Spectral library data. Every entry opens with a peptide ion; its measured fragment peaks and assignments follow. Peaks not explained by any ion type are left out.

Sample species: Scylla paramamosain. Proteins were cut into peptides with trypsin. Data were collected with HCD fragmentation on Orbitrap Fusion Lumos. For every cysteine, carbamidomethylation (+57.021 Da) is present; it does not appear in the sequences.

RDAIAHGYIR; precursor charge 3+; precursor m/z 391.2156
110.071 1000 = immonium H
112.087 52 = immonium R-NH3
136.076 187 = immonium Y
157.108 31 = y1-H2O
158.092 86 = y1-NH3
167.093 16 = int(HG-CO)
175.119 339 = y1
181.108 25 = int(AH-CO)
193.097 56 = int(GY-CO)
195.087 61 = int(HG)
209.103 40 = int(AH)
221.092 46 = int(GY)
255.109 27 = b2-NH3
255.145 22 = b5-H2O^2
271.177 68 = y2-NH3
272.135 95 = b2
288.203 36 = y2
315.178 70 = a3
323.177 45 = y5^2
326.146 35 = b3-NH3
343.172 170 = b3
358.151 25 = int(HGY)
361.190 26 = b7^2
428.261 158 = a4
439.229 21 = b4-NH3
451.266 33 = y3
456.256 140 = b4
491.260 20 = y4-NH3
499.298 234 = a5
508.287 286 = y4
510.267 15 = b5-NH3
527.293 155 = b5
645.346 59 = y5
716.384 24 = y6
Certainty: confident, 99%

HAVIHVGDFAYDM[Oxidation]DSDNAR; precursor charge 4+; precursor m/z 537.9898
110.071 1000 = immonium H
112.087 66 = immonium R-NH3
120.081 744 = immonium F
136.076 866 = immonium Y
143.118 85 = int(AV-CO)
158.092 120 = y1-NH3
171.113 67 = int(AV)
175.119 720 = y1
181.108 103 = a2
185.165 197 = int(VI-CO)
207.113 82 = int(AY-CO)
209.103 335 = b2
213.159 73 = int(VI)
235.107 67 = int(AY)
237.134 72 = int(HV)
246.156 95 = y2
251.149 73 = int(IH)
263.070 108 = int(DM[Oxidation])
272.124 63 = int(VGD)
279.098 69 = int(YD)
279.661 341 = b5^2
290.161 82 = b3-H2O
308.172 253 = b3
320.124 76 = int(GDF)
343.173 84 = y3-NH3
350.218 63 = int(VIH)
360.199 345 = y3
415.219 880 = b8^2
421.256 377 = b4
475.226 295 = y4
488.753 401 = b9^2
524.272 382 = b10^2
530.320 81 = a5
558.314 240 = b5
562.258 481 = y5
659.274 107 = y6-H2O
677.284 390 = y6
760.319 78 = y7-CH4SO
875.348 131 = y8-CH4SO
1047.536 76 = b10
Certainty: confident, 99%